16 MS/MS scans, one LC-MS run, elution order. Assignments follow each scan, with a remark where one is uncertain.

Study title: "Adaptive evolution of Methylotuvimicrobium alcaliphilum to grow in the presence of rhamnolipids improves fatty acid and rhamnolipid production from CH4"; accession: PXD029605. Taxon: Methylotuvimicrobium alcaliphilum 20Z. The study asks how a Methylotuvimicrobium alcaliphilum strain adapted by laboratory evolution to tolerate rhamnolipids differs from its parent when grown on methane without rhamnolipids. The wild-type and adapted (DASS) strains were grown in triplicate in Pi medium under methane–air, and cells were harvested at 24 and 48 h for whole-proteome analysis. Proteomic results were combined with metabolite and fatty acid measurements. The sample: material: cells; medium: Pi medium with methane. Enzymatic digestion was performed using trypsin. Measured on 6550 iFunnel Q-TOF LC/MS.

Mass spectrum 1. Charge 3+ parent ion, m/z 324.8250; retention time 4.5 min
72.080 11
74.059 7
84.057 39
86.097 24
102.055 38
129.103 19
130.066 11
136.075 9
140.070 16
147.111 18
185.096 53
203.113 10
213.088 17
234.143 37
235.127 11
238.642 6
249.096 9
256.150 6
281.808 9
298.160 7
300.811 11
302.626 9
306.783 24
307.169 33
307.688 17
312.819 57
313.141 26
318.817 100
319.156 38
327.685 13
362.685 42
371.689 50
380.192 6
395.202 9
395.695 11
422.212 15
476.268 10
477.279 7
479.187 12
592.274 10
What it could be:
- ETEHLESK (confidence 99%)
Chemical formula: C40H65N11O17
Calculated monoisotopic mass: 971.4560 Da
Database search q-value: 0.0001
Species: Methylotuvimicrobium alcaliphilum
Labelled peaks:
72.080 11 unassigned
74.059 7 y(1)++
84.057 39 unassigned
86.097 24 Imm-L/I
102.055 38 a(1)
129.103 19 y(1)-H2O
130.066 11 unassigned
136.075 9 unassigned
140.070 16 unassigned
147.111 18 y(1)
185.096 53 unassigned
203.113 10 unassigned
213.088 17 b(2)-H2O
234.143 37 y(2)
235.127 11 unassigned
238.642 6 y(4)++
249.096 9 unassigned
256.150 6 unassigned
281.808 9 y(7)+++
298.160 7 y(5)-H2O++
300.811 11 unassigned
302.626 9 unassigned
306.783 24 unassigned
307.169 33 y(5)++
307.688 17 unassigned
312.819 57 unassigned
313.141 26 unassigned
318.817 100 parent-H2O+++
319.156 38 parent-NH3+++
327.685 13 unassigned
362.685 42 y(6)-H2O++
371.689 50 y(6)++
380.192 6 internal EHL
395.202 9 unassigned
395.695 11 unassigned
422.212 15 y(7)++
476.268 10 y(4)
477.279 7 unassigned
479.187 12 b(4)-H2O
592.274 10 b(5)-H2O

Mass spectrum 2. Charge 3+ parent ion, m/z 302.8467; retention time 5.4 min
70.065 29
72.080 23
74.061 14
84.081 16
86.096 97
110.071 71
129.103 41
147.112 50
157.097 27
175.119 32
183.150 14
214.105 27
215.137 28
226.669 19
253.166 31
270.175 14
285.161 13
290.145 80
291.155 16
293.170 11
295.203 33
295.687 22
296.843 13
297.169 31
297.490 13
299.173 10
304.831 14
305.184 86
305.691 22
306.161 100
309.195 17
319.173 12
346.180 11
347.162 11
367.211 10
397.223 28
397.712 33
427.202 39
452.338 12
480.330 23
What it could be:
- IRPLHDR (confidence 99%)
Chemical formula: C39H67N15O10
Calculated monoisotopic mass: 905.5195 Da
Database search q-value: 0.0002
Species: Methylotuvimicrobium alcaliphilum
Labelled peaks:
70.065 29 Imm-P
72.080 23 unassigned
74.061 14 unassigned
84.081 16 unassigned
86.096 97 Imm-L/I
110.071 71 Imm-H
129.103 41 unassigned
147.112 50 unassigned
157.097 27 unassigned
175.119 32 y(1)
183.150 14 unassigned
214.105 27 y(3)++
215.137 28 unassigned
226.669 19 unassigned
253.166 31 b(2)-NH3
270.175 14 unassigned
285.161 13 unassigned
290.145 80 y(2)
291.155 16 unassigned
293.170 11 unassigned
295.203 33 unassigned
295.687 22 unassigned
296.843 13 parent-H2O+++
297.169 31 parent-NH3+++
297.490 13 unassigned
299.173 10 unassigned
304.831 14 unassigned
305.184 86 unassigned
305.691 22 unassigned
306.161 100 unassigned
309.195 17 b(5)++
319.173 12 y(5)++
346.180 11 unassigned
347.162 11 unassigned
367.211 10 unassigned
397.223 28 y(6)++
397.712 33 unassigned
427.202 39 y(3)
452.338 12 unassigned
480.330 23 b(4)

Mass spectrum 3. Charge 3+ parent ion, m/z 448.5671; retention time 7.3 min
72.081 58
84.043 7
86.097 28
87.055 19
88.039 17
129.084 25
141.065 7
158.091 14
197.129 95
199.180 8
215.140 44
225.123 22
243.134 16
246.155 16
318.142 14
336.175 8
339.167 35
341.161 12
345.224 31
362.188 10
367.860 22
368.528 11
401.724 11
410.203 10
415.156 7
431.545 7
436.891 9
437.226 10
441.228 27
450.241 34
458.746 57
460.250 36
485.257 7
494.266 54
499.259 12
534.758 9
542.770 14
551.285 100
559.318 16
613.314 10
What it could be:
- EINANDKVDVAR (confidence 99%)
Chemical formula: C55H94N18O21
Calculated monoisotopic mass: 1342.6841 Da
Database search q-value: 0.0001
Species: Methylotuvimicrobium alcaliphilum
Labelled peaks:
72.081 58 Imm-V
84.043 7 unassigned
86.097 28 Imm-L/I
87.055 19 Imm-N
88.039 17 Imm-D
129.084 25 unassigned
141.065 7 unassigned
158.091 14 y(1)-NH3
197.129 95 unassigned
199.180 8 unassigned
215.140 44 a(2)
225.123 22 b(2)-H2O
243.134 16 b(2)
246.155 16 y(2)
318.142 14 unassigned
336.175 8 unassigned
339.167 35 b(3)-H2O
341.161 12 unassigned
345.224 31 y(3)
362.188 10 unassigned
367.860 22 y(10)+++
368.528 11 unassigned
401.724 11 y(7)++
410.203 10 b(4)-H2O
415.156 7 internal NAND
431.545 7 unassigned
436.891 9 unassigned
437.226 10 unassigned
441.228 27 unassigned
450.241 34 unassigned
458.746 57 y(8)++
460.250 36 y(4)
485.257 7 y(9)-H2O++
494.266 54 y(9)++
499.259 12 unassigned
534.758 9 unassigned
542.770 14 y(10)-NH3++
551.285 100 y(10)++
559.318 16 y(5)
613.314 10 unassigned

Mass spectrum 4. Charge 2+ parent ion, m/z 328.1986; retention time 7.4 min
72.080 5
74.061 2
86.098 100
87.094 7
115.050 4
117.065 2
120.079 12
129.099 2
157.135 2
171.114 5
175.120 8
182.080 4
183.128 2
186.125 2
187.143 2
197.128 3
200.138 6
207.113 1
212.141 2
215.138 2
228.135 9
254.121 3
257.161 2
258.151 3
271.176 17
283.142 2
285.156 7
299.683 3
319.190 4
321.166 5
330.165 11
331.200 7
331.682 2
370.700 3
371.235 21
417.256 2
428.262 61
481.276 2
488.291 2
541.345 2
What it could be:
- GGIGPVR (confidence 90%)
Chemical formula: C28H50N10O8
Calculated monoisotopic mass: 654.3813 Da
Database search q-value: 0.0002
Species: Methylotuvimicrobium alcaliphilum
Labelled peaks:
72.080 5 Imm-V
74.061 2 unassigned
86.098 100 Imm-L/I
87.094 7 unassigned
115.050 4 b(2)
117.065 2 unassigned
120.079 12 unassigned
129.099 2 unassigned
157.135 2 unassigned
171.114 5 internal GI
175.120 8 y(1)
182.080 4 unassigned
183.128 2 unassigned
186.125 2 unassigned
187.143 2 unassigned
197.128 3 internal PV
200.138 6 a(3)
207.113 1 unassigned
212.141 2 unassigned
215.138 2 unassigned
228.135 9 b(3)
254.121 3 unassigned
257.161 2 y(2)-NH3
258.151 3 unassigned
271.176 17 y(5)++
283.142 2 unassigned
285.156 7 b(4)
299.683 3 y(6)++
319.190 4 parent-H2O++
321.166 5 unassigned
330.165 11 unassigned
331.200 7 unassigned
331.682 2 unassigned
370.700 3 unassigned
371.235 21 y(3)
417.256 2 unassigned
428.262 61 y(4)
481.276 2 b(6)
488.291 2 unassigned
541.345 2 y(5)

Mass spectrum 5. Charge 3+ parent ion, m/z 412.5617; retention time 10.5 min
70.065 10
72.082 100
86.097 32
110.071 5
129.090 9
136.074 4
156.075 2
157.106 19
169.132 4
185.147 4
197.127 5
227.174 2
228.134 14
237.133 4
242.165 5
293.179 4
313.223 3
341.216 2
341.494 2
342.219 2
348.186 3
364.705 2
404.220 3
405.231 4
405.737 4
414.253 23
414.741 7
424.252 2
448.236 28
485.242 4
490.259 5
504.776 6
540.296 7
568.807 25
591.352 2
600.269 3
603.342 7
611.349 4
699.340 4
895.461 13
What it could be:
- VGALPVVDHNSK (confidence 99%)
Chemical formula: C54H90N16O17
Calculated monoisotopic mass: 1234.6670 Da
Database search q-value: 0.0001
Species: Methylotuvimicrobium alcaliphilum
Labelled peaks:
70.065 10 Imm-P
72.082 100 Imm-V
86.097 32 Imm-L/I
110.071 5 Imm-H
129.090 9 unassigned
136.074 4 unassigned
156.075 2 unassigned
157.106 19 unassigned
169.132 4 internal PV-CO
185.147 4 unassigned
197.127 5 internal PV
227.174 2 unassigned
228.134 14 b(3)
237.133 4 unassigned
242.165 5 unassigned
293.179 4 unassigned
313.223 3 a(4)
341.216 2 b(4)
341.494 2 unassigned
342.219 2 unassigned
348.186 3 y(3)
364.705 2 unassigned
404.220 3 unassigned
405.231 4 unassigned
405.737 4 unassigned
414.253 23 unassigned
414.741 7 unassigned
424.252 2 unassigned
448.236 28 y(8)++
485.242 4 y(4)
490.259 5 unassigned
504.776 6 y(9)++
540.296 7 y(10)++
568.807 25 y(11)++
591.352 2 unassigned
600.269 3 y(5)
603.342 7 unassigned
611.349 4 unassigned
699.340 4 y(6)
895.461 13 y(8)

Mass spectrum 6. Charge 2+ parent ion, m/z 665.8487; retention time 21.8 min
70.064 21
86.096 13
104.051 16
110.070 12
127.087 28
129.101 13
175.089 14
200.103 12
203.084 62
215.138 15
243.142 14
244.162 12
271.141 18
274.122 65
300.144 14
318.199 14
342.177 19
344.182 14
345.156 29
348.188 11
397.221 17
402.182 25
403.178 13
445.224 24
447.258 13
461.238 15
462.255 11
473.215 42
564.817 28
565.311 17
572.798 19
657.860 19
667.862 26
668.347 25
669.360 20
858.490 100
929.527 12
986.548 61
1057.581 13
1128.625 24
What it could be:
- AMAAGAPVTVDISK (confidence 90%)
Chemical formula: C57H99N15O19S
Calculated monoisotopic mass: 1329.6962 Da
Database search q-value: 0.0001
Species: Methylotuvimicrobium alcaliphilum
Labelled peaks:
70.064 21 Imm-P
86.096 13 Imm-L/I
104.051 16 Imm-M
110.070 12 unassigned
127.087 28 unassigned
129.101 13 y(1)-H2O
175.089 14 a(2)
200.103 12 internal AAG
203.084 62 b(2)
215.138 15 unassigned
243.142 14 unassigned
244.162 12 unassigned
271.141 18 internal AAGA
274.122 65 b(3)
300.144 14 unassigned
318.199 14 unassigned
342.177 19 unassigned
344.182 14 unassigned
345.156 29 b(4)
348.188 11 unassigned
397.221 17 unassigned
402.182 25 b(5)
403.178 13 unassigned
445.224 24 y(4)-NH3
447.258 13 unassigned
461.238 15 unassigned
462.255 11 y(4)
473.215 42 b(6)
564.817 28 y(12)++
565.311 17 unassigned
572.798 19 unassigned
657.860 19 unassigned
667.862 26 unassigned
668.347 25 unassigned
669.360 20 unassigned
858.490 100 y(8)
929.527 12 y(9)
986.548 61 y(10)
1057.581 13 y(11)
1128.625 24 y(12)

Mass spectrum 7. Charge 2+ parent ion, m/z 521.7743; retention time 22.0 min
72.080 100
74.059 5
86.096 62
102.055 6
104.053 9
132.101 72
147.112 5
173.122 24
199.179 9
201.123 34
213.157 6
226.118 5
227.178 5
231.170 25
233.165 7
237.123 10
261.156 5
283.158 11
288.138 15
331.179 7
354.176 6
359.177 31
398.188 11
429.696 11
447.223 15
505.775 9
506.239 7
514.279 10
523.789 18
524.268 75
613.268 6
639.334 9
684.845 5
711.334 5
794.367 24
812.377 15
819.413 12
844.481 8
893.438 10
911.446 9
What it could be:
- GPQAEEVTVI (confidence 90%)
Chemical formula: C45H75N11O17
Calculated monoisotopic mass: 1041.5342 Da
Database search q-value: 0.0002
Species: Methylotuvimicrobium alcaliphilum
Labelled peaks:
72.080 100 Imm-V
74.059 5 Imm-T
86.096 62 Imm-L/I
102.055 6 Imm-E
104.053 9 unassigned
132.101 72 y(1)
147.112 5 unassigned
173.122 24 unassigned
199.179 9 unassigned
201.123 34 internal VT
213.157 6 unassigned
226.118 5 internal PQ
227.178 5 unassigned
231.170 25 y(2)
233.165 7 unassigned
237.123 10 unassigned
261.156 5 unassigned
283.158 11 unassigned
288.138 15 unassigned
331.179 7 unassigned
354.176 6 b(4)
359.177 31 unassigned
398.188 11 unassigned
429.696 11 unassigned
447.223 15 unassigned
505.775 9 unassigned
506.239 7 unassigned
514.279 10 unassigned
523.789 18 unassigned
524.268 75 unassigned
613.268 6 unassigned
639.334 9 unassigned
684.845 5 unassigned
711.334 5 b(7)
794.367 24 b(8)-H2O
812.377 15 b(8)
819.413 12 unassigned
844.481 8 unassigned
893.438 10 b(9)-H2O
911.446 9 b(9)

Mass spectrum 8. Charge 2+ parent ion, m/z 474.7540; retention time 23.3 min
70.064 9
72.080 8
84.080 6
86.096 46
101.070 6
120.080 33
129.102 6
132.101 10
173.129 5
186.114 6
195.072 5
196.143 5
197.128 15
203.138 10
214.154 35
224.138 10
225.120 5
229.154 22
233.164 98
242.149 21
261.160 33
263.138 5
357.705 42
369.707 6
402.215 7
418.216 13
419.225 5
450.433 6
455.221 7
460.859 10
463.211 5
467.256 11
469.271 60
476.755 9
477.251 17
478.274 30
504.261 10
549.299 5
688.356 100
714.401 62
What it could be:
- FIGNVGWR (confidence 75%)
Labelled peaks:
70.064 9 unassigned
72.080 8 Imm-V
84.080 6 unassigned
86.096 46 Imm-L/I
101.070 6 unassigned
120.080 33 Imm-F
129.102 6 unassigned
132.101 10 unassigned
173.129 5 unassigned
186.114 6 unassigned
195.072 5 unassigned
196.143 5 unassigned
197.128 15 unassigned
203.138 10 unassigned
214.154 35 unassigned
224.138 10 unassigned
225.120 5 unassigned
229.154 22 unassigned
233.164 98 a(2)
242.149 21 unassigned
261.160 33 b(2)
263.138 5 unassigned
357.705 42 unassigned
369.707 6 unassigned
402.215 7 unassigned
418.216 13 y(3)
419.225 5 unassigned
450.433 6 unassigned
455.221 7 unassigned
460.859 10 unassigned
463.211 5 unassigned
467.256 11 unassigned
469.271 60 unassigned
476.755 9 unassigned
477.251 17 unassigned
478.274 30 unassigned
504.261 10 unassigned
549.299 5 unassigned
688.356 100 y(6)
714.401 62 unassigned

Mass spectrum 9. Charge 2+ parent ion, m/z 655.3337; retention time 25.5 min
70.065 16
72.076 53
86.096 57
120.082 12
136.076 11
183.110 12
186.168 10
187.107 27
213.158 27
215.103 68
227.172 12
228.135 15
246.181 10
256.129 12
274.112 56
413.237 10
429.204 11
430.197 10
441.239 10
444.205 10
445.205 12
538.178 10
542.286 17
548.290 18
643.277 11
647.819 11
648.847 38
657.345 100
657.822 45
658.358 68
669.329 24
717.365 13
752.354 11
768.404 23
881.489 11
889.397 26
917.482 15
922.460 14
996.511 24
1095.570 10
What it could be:
- DVVDLVEQAGHK (confidence 90%)
Chemical formula: C56H92N16O20
Calculated monoisotopic mass: 1308.6674 Da
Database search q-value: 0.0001
Species: Methylotuvimicrobium alcaliphilum
Labelled peaks:
70.065 16 unassigned
72.076 53 unassigned
86.096 57 Imm-L/I
120.082 12 unassigned
136.076 11 unassigned
183.110 12 unassigned
186.168 10 unassigned
187.107 27 a(2)
213.158 27 unassigned
215.103 68 b(2)
227.172 12 unassigned
228.135 15 unassigned
246.181 10 unassigned
256.129 12 unassigned
274.112 56 unassigned
413.237 10 unassigned
429.204 11 b(4)
430.197 10 unassigned
441.239 10 y(8)++
444.205 10 unassigned
445.205 12 unassigned
538.178 10 unassigned
542.286 17 b(5)
548.290 18 y(10)++
643.277 11 unassigned
647.819 11 unassigned
648.847 38 unassigned
657.345 100 unassigned
657.822 45 unassigned
658.358 68 unassigned
669.329 24 y(6)
717.365 13 unassigned
752.354 11 unassigned
768.404 23 y(7)
881.489 11 y(8)
889.397 26 unassigned
917.482 15 unassigned
922.460 14 unassigned
996.511 24 y(9)
1095.570 10 y(10)

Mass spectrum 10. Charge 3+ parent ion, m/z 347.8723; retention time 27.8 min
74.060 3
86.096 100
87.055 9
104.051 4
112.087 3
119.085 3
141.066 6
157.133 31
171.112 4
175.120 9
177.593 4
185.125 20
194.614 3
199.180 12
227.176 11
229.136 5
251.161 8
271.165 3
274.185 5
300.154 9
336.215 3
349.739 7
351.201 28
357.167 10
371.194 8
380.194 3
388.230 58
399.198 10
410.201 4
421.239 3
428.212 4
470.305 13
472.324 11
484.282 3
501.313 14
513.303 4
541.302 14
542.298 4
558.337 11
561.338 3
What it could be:
- DLAAAVVARR (confidence 55%)
Labelled peaks:
74.060 3 unassigned
86.096 100 Imm-L/I
87.055 9 unassigned
104.051 4 unassigned
112.087 3 Imm-R-NH3
119.085 3 unassigned
141.066 6 unassigned
157.133 31 unassigned
171.112 4 unassigned
175.120 9 y(1)
177.593 4 unassigned
185.125 20 unassigned
194.614 3 unassigned
199.180 12 unassigned
227.176 11 unassigned
229.136 5 unassigned
251.161 8 unassigned
271.165 3 unassigned
274.185 5 unassigned
300.154 9 b(3)
336.215 3 y(6)++
349.739 7 unassigned
351.201 28 unassigned
357.167 10 unassigned
371.194 8 b(4)
380.194 3 unassigned
388.230 58 unassigned
399.198 10 unassigned
410.201 4 unassigned
421.239 3 unassigned
428.212 4 unassigned
470.305 13 unassigned
472.324 11 unassigned
484.282 3 unassigned
501.313 14 unassigned
513.303 4 a(6)
541.302 14 b(6)
542.298 4 unassigned
558.337 11 unassigned
561.338 3 unassigned

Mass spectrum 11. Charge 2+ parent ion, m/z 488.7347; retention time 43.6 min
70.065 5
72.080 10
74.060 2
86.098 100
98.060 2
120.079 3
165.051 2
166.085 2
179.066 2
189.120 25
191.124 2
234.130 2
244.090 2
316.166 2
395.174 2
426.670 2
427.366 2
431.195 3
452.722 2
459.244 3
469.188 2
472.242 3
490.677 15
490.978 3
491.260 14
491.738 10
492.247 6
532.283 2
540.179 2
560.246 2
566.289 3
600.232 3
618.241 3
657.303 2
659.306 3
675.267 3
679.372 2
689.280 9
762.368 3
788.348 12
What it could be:
- EEDIMAVLG (confidence 90%)
Chemical formula: C41H69N9O16S
Calculated monoisotopic mass: 975.4583 Da
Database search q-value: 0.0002
Species: Methylotuvimicrobium alcaliphilum
Labelled peaks:
70.065 5 unassigned
72.080 10 Imm-V
74.060 2 unassigned
86.098 100 Imm-L/I
98.060 2 unassigned
120.079 3 unassigned
165.051 2 unassigned
166.085 2 unassigned
179.066 2 unassigned
189.120 25 y(2)
191.124 2 unassigned
234.130 2 unassigned
244.090 2 unassigned
316.166 2 unassigned
395.174 2 unassigned
426.670 2 unassigned
427.366 2 unassigned
431.195 3 internal DIMA
452.722 2 unassigned
459.244 3 unassigned
469.188 2 b(4)-H2O
472.242 3 unassigned
490.677 15 unassigned
490.978 3 unassigned
491.260 14 unassigned
491.738 10 unassigned
492.247 6 unassigned
532.283 2 unassigned
540.179 2 unassigned
560.246 2 unassigned
566.289 3 unassigned
600.232 3 b(5)-H2O
618.241 3 b(5)
657.303 2 unassigned
659.306 3 unassigned
675.267 3 unassigned
679.372 2 unassigned
689.280 9 b(6)
762.368 3 unassigned
788.348 12 b(7)

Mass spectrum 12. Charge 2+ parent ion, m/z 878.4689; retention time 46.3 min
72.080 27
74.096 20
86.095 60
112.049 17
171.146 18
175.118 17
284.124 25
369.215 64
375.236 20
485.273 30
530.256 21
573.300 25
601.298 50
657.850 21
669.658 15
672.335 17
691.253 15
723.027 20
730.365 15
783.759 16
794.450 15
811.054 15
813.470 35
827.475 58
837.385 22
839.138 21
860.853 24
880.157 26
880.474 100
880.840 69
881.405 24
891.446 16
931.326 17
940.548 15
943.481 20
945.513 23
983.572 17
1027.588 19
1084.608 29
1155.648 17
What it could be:
- APGEFVAGSLPGAINISR (confidence 90%)
Chemical formula: C78H126N22O24
Calculated monoisotopic mass: 1754.9315 Da
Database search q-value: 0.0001
Species: Methylotuvimicrobium alcaliphilum
Labelled peaks:
72.080 27 Imm-V
74.096 20 unassigned
86.095 60 Imm-L/I
112.049 17 unassigned
171.146 18 unassigned
175.118 17 y(1)
284.124 25 internal PGE
369.215 64 unassigned
375.236 20 y(3)
485.273 30 unassigned
530.256 21 unassigned
573.300 25 a(6)
601.298 50 b(6)
657.850 21 unassigned
669.658 15 unassigned
672.335 17 b(7)
691.253 15 unassigned
723.027 20 unassigned
730.365 15 unassigned
783.759 16 unassigned
794.450 15 unassigned
811.054 15 unassigned
813.470 35 unassigned
827.475 58 y(8)
837.385 22 unassigned
839.138 21 unassigned
860.853 24 unassigned
880.157 26 unassigned
880.474 100 unassigned
880.840 69 unassigned
881.405 24 unassigned
891.446 16 unassigned
931.326 17 unassigned
940.548 15 y(9)
943.481 20 unassigned
945.513 23 unassigned
983.572 17 unassigned
1027.588 19 y(10)
1084.608 29 y(11)
1155.648 17 y(12)

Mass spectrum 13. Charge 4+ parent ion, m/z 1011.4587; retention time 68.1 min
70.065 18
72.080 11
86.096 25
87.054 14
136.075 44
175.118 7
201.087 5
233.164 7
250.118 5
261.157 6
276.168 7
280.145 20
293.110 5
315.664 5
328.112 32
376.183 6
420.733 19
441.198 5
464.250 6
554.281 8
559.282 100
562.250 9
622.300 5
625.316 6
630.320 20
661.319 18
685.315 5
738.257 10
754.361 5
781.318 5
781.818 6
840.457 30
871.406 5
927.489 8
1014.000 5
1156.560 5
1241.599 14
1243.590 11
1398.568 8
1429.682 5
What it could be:
- FLDADVYEDDTNYPDDLLAEEGLSVSDNSPLAPGETR (confidence 90%)
Chemical formula: C174H260N42O69
Calculated monoisotopic mass: 4041.8127 Da
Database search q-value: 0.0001
Species: Methylotuvimicrobium alcaliphilum
Labelled peaks:
70.065 18 Imm-P
72.080 11 Imm-V
86.096 25 Imm-L/I
87.054 14 Imm-N
136.075 44 Imm-Y
175.118 7 y(1)
201.087 5 internal AE
233.164 7 a(2)
250.118 5 unassigned
261.157 6 b(2)
276.168 7 y(2)
280.145 20 y(5)++
293.110 5 unassigned
315.664 5 y(6)++
328.112 32 internal PDD
376.183 6 b(3)
420.733 19 y(8)++
441.198 5 internal PDDL
464.250 6 y(9)++
554.281 8 internal PDDLL
559.282 100 y(5)
562.250 9 b(5)
622.300 5 y(12)++
625.316 6 internal PDDLLA
630.320 20 y(6)
661.319 18 b(6)
685.315 5 unassigned
738.257 10 unassigned
754.361 5 unassigned
781.318 5 unassigned
781.818 6 unassigned
840.457 30 y(8)
871.406 5 unassigned
927.489 8 y(9)
1014.000 5 unassigned
1156.560 5 y(11)
1241.599 14 y(24)++
1243.590 11 y(12)
1398.568 8 b(12)
1429.682 5 y(14)

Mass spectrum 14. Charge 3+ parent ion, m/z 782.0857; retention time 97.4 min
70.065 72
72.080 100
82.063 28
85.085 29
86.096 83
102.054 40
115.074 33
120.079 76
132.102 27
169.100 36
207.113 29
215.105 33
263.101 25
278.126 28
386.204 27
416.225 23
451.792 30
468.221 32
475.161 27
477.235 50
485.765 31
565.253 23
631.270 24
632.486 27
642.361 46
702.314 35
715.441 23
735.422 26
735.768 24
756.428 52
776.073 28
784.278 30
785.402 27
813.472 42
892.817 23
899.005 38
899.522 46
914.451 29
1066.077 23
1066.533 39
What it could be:
- VDFDATAIQQNLEALLADLRK (confidence 60%)
Labelled peaks:
70.065 72 unassigned
72.080 100 Imm-V
82.063 28 unassigned
85.085 29 unassigned
86.096 83 Imm-L/I
102.054 40 Imm-E
115.074 33 unassigned
120.079 76 Imm-F
132.102 27 unassigned
169.100 36 unassigned
207.113 29 unassigned
215.105 33 b(2)
263.101 25 unassigned
278.126 28 unassigned
386.204 27 unassigned
416.225 23 unassigned
451.792 30 unassigned
468.221 32 unassigned
475.161 27 unassigned
477.235 50 unassigned
485.765 31 unassigned
565.253 23 unassigned
631.270 24 b(6)-H2O
632.486 27 unassigned
642.361 46 unassigned
702.314 35 b(7)-H2O
715.441 23 y(6)
735.422 26 unassigned
735.768 24 unassigned
756.428 52 y(13)++
776.073 28 parent-H2O+++
784.278 30 unassigned
785.402 27 unassigned
813.472 42 unassigned
892.817 23 unassigned
899.005 38 y(16)++
899.522 46 unassigned
914.451 29 unassigned
1066.077 23 unassigned
1066.533 39 unassigned

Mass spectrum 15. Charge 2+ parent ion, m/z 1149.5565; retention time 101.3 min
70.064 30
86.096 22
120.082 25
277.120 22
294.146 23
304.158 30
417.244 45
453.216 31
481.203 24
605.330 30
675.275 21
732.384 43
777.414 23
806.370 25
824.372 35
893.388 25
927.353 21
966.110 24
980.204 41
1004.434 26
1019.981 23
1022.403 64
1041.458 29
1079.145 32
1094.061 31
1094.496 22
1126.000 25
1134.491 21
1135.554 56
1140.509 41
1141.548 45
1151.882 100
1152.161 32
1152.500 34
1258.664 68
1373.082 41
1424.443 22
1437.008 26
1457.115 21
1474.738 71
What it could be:
- EGFFETLSEGINELTDVIER (confidence 90%)
Chemical formula: C101H156N24O37
Calculated monoisotopic mass: 2297.1063 Da
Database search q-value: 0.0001
Species: Methylotuvimicrobium alcaliphilum
Labelled peaks:
70.064 30 unassigned
86.096 22 Imm-L/I
120.082 25 Imm-F
277.120 22 unassigned
294.146 23 unassigned
304.158 30 y(2)
417.244 45 y(3)
453.216 31 unassigned
481.203 24 b(4)
605.330 30 unassigned
675.275 21 unassigned
732.384 43 y(6)
777.414 23 unassigned
806.370 25 b(7)-H2O
824.372 35 b(7)
893.388 25 b(8)-H2O
927.353 21 unassigned
966.110 24 unassigned
980.204 41 unassigned
1004.434 26 unassigned
1019.981 23 unassigned
1022.403 64 unassigned
1041.458 29 unassigned
1079.145 32 unassigned
1094.061 31 unassigned
1094.496 22 unassigned
1126.000 25 unassigned
1134.491 21 unassigned
1135.554 56 unassigned
1140.509 41 unassigned
1141.548 45 unassigned
1151.882 100 unassigned
1152.161 32 unassigned
1152.500 34 unassigned
1258.664 68 y(11)
1373.082 41 unassigned
1424.443 22 unassigned
1437.008 26 unassigned
1457.115 21 unassigned
1474.738 71 y(13)

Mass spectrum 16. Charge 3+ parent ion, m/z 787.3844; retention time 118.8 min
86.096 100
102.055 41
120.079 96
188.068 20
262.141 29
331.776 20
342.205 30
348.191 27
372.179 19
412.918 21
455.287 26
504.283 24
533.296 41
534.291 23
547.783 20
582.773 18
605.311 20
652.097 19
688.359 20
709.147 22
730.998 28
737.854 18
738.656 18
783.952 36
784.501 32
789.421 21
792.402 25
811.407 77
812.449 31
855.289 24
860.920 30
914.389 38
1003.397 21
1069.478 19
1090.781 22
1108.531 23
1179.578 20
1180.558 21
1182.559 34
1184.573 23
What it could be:
- FDIDLLENFALEEFMSLADK (confidence 90%)
Chemical formula: C108H162N22O35S
Calculated monoisotopic mass: 2359.1294 Da
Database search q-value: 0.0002
Species: Methylotuvimicrobium alcaliphilum
Labelled peaks:
86.096 100 Imm-L/I
102.055 41 Imm-E
120.079 96 Imm-F
188.068 20 unassigned
262.141 29 y(2)
331.776 20 unassigned
342.205 30 internal IDL
348.191 27 a(3)
372.179 19 internal LEE
412.918 21 unassigned
455.287 26 internal IDLL
504.283 24 unassigned
533.296 41 y(5)
534.291 23 unassigned
547.783 20 unassigned
582.773 18 unassigned
605.311 20 unassigned
652.097 19 unassigned
688.359 20 unassigned
709.147 22 unassigned
730.998 28 unassigned
737.854 18 unassigned
738.656 18 unassigned
783.952 36 unassigned
784.501 32 unassigned
789.421 21 unassigned
792.402 25 unassigned
811.407 77 y(7)
812.449 31 unassigned
855.289 24 unassigned
860.920 30 unassigned
914.389 38 unassigned
1003.397 21 unassigned
1069.478 19 y(9)
1090.781 22 unassigned
1108.531 23 unassigned
1179.578 20 unassigned
1180.558 21 unassigned
1182.559 34 unassigned
1184.573 23 unassigned